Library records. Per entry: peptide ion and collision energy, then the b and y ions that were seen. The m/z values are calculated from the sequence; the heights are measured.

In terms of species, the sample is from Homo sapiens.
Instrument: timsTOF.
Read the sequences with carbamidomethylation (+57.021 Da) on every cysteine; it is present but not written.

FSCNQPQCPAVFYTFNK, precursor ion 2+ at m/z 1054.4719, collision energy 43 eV
- m/z 395.14, h 98, label b3
- m/z 408.22, h 51, label y3
- m/z 509.27, h 100, label y4
- m/z 637.24, h 84, label b5
- m/z 672.34, h 55, label y5
- m/z 734.29, h 58, label b6
- m/z 819.40, h 88, label y6
- m/z 918.47, h 48, label y7
- m/z 1022.38, h 51, label b8
- m/z 1086.56, h 61, label y9
- m/z 1190.47, h 92, label b10
- m/z 1246.59, h 55, label y10
- m/z 1289.54, h 66, label b11
- m/z 1374.65, h 41, label y11
- m/z 1436.61, h 38, label b12
- m/z 1471.70, h 27, label y12
- m/z 1599.76, h 77, label y13

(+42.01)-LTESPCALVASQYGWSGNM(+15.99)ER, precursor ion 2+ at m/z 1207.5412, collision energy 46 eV
- m/z 386.19, h 66, label b3
- m/z 473.22, h 50, label b4
- m/z 565.24, h 36, label y4
- m/z 622.26, h 100, label y5
- m/z 801.34, h 46, label b7
- m/z 914.43, h 64, label b8
- m/z 952.39, h 87, label y8
- m/z 1013.50, h 58, label b9
- m/z 1330.55, h 28, label y11
- m/z 1401.59, h 45, label y12
- m/z 1519.71, h 45, label b14
- m/z 1613.74, h 58, label y14

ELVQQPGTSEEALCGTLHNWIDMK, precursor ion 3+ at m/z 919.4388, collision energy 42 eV
- m/z 278.15, h 36, label y2
- m/z 342.20, h 27, label b3
- m/z 393.18, h 34, label y3
- m/z 470.26, h 60, label b4
- m/z 506.26, h 26, label y4
- m/z 598.32, h 39, label b5
- m/z 692.34, h 58, label y5
- m/z 806.39, h 29, label y6
- m/z 943.45, h 24, label y7
- m/z 975.96, h 77, label b18 2+
- m/z 1032.99, h 42, label b19 2+
- m/z 1056.53, h 26, label y8
- m/z 1080.00, h 100, label y19 2+
- m/z 1126.03, h 30, label b20 2+
- m/z 1144.03, h 52, label y20 2+
- m/z 1157.58, h 31, label y9
- m/z 1208.06, h 24, label y21 2+
- m/z 1240.08, h 62, label b22 2+
- m/z 1257.59, h 39, label y22 2+
- m/z 1374.63, h 32, label y11

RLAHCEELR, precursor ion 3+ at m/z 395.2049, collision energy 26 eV
- m/z 239.65, h 31, label b4 2+
- m/z 270.19, h 13, label b2
- m/z 288.20, h 100, label y2
- m/z 341.23, h 25, label b3
- m/z 417.25, h 13, label y3
- m/z 422.19, h 66, label y6 2+
- m/z 448.71, h 31, label b7 2+
- m/z 457.71, h 17, label y7 2+
- m/z 478.29, h 39, label b4
- m/z 514.25, h 27, label y8 2+
- m/z 546.29, h 45, label y4
- m/z 638.32, h 13, label b5
- m/z 706.32, h 78, label y5
- m/z 767.36, h 35, label b6
- m/z 843.38, h 23, label y6
- m/z 896.40, h 11, label b7
- m/z 914.41, h 16, label y7
- m/z 1027.50, h 16, label y8

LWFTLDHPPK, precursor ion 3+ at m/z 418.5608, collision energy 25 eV
- m/z 341.22, h 98, label y3
- m/z 353.70, h 17, label y6 2+
- m/z 404.22, h 46, label y7 2+
- m/z 447.24, h 56, label b3
- m/z 478.28, h 100, label y4
- m/z 548.29, h 56, label b4
- m/z 593.30, h 29, label y5
- m/z 706.39, h 54, label y6
- m/z 807.44, h 24, label y7
- m/z 954.50, h 43, label y8

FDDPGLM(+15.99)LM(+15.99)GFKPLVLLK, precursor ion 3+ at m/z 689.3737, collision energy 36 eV
- m/z 260.20, h 16, label y2
- m/z 263.10, h 37, label b2
- m/z 341.75, h 36, label y6 2+
- m/z 373.28, h 6, label y3
- m/z 378.13, h 29, label b3
- m/z 405.79, h 24, label y7 2+
- m/z 472.35, h 15, label y4
- m/z 532.20, h 17, label b5
- m/z 581.36, h 32, label y10 2+
- m/z 585.43, h 19, label y5
- m/z 637.90, h 31, label y11 2+
- m/z 645.29, h 18, label b6
- m/z 682.49, h 27, label y6
- m/z 711.42, h 27, label y12 2+
- m/z 767.96, h 17, label y13 2+
- m/z 792.32, h 7, label b7
- m/z 796.47, h 23, label y14 2+
- m/z 797.89, h 17, label b14 2+
- m/z 810.58, h 32, label y7
- m/z 845.00, h 100, label y15 2+
- m/z 902.51, h 24, label y16 2+
- m/z 903.96, h 15, label b16 2+
- m/z 957.65, h 24, label y8
- m/z 960.02, h 27, label y17 2+
- m/z 960.50, h 14, label b17 2+
- m/z 1014.67, h 31, label y9
- m/z 1109.46, h 24, label b10
- m/z 1161.71, h 14, label y10
- m/z 1274.79, h 15, label y11
- m/z 1421.83, h 13, label y12

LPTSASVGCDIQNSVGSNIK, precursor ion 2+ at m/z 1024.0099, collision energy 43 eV
- m/z 461.27, h 33, label y4
- m/z 557.29, h 85, label b6
- m/z 656.36, h 100, label b7
- m/z 704.39, h 71, label y7
- m/z 1391.66, h 54, label y13

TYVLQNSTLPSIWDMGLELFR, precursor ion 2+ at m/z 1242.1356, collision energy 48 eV
- m/z 265.12, h 100, label b2
- m/z 322.19, h 64, label y2
- m/z 564.31, h 82, label y4
- m/z 677.40, h 39, label y5
- m/z 865.46, h 49, label y7
- m/z 907.45, h 97, label b8
- m/z 980.49, h 53, label y8
- m/z 1020.54, h 77, label b9
- m/z 1463.74, h 68, label y12

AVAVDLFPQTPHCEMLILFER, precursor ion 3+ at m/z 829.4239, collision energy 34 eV
- m/z 226.12, h 25, label y3 2+
- m/z 242.15, h 46, label b3
- m/z 341.22, h 34, label b4
- m/z 395.74, h 27, label y6 2+
- m/z 451.23, h 19, label y3
- m/z 456.25, h 48, label b5
- m/z 461.26, h 21, label y7 2+
- m/z 564.31, h 14, label y4
- m/z 569.33, h 100, label b6
- m/z 674.33, h 27, label y10 2+
- m/z 677.40, h 9, label y5
- m/z 716.40, h 45, label b7
- m/z 722.86, h 14, label y11 2+
- m/z 773.38, h 29, label y12 2+
- m/z 783.37, h 5, label b14 2+
- m/z 790.48, h 15, label y6
- m/z 813.45, h 15, label b8
- m/z 837.41, h 25, label y13 2+
- m/z 885.94, h 88, label y14 2+
- m/z 921.52, h 10, label y7
- m/z 941.51, h 16, label b9
- m/z 959.47, h 6, label y15 2+
- m/z 961.98, h 17, label b17 2+
- m/z 1016.01, h 54, label y16 2+
- m/z 1018.52, h 14, label b18 2+
- m/z 1042.56, h 17, label b10
- m/z 1050.57, h 17, label y8
- m/z 1073.53, h 77, label y17 2+
- m/z 1123.06, h 24, label y18 2+
- m/z 1156.58, h 10, label b20 2+
- m/z 1158.58, h 29, label y19 2+
- m/z 1210.60, h 7, label y9
- m/z 1347.65, h 9, label y10
- m/z 1444.71, h 10, label y11

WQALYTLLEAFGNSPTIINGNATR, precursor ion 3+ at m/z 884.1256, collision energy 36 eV
- m/z 315.15, h 41, label b2
- m/z 499.27, h 92, label b4
- m/z 518.27, h 67, label y5
- m/z 528.79, h 100, label y10 2+
- m/z 572.31, h 99, label y11 2+
- m/z 657.84, h 79, label y13 2+
- m/z 662.33, h 89, label b5
- m/z 731.38, h 88, label y14 2+
- m/z 745.40, h 38, label y7
- m/z 763.38, h 81, label b6
- m/z 766.89, h 62, label y15 2+
- m/z 831.42, h 78, label y16 2+
- m/z 876.46, h 38, label b7
- m/z 1056.58, h 38, label y10
- m/z 1076.56, h 65, label y20 2+
- m/z 1118.59, h 47, label b9
- m/z 1232.65, h 44, label y23 2+
- m/z 1257.65, h 69, label y12
- m/z 1336.69, h 25, label b11